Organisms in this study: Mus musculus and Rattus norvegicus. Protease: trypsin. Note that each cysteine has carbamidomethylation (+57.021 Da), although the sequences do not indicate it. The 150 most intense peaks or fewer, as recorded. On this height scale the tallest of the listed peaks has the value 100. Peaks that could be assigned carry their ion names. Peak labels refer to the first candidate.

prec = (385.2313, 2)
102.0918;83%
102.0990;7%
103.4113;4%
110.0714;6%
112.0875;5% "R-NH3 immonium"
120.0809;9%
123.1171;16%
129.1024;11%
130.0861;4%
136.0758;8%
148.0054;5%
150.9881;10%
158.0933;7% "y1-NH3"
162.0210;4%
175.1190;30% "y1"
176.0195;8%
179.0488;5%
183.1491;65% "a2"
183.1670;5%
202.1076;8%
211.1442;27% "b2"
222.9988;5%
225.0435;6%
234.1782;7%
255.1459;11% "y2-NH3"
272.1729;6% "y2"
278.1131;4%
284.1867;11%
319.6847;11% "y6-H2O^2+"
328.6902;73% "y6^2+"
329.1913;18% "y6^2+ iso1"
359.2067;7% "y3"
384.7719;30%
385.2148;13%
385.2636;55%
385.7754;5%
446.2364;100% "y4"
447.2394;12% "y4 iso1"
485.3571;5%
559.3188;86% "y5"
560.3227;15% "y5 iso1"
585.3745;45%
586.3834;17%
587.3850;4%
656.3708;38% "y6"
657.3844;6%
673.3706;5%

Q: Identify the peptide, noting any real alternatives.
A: LPLSSPR
Certainty: very high

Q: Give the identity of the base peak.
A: m/z 446.2364 is identified as y4, representing the last 4 residues (SSPR), charge 1+.

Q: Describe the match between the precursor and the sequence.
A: Error in ppm: -1.7 (calculated m/z 385.2320).

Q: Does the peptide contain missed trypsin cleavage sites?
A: No.

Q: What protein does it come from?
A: Protocadherin 17 (Pcdh17, Q5HZI5, Mus musculus), residues 802 to 808 (shared; other genes: 1).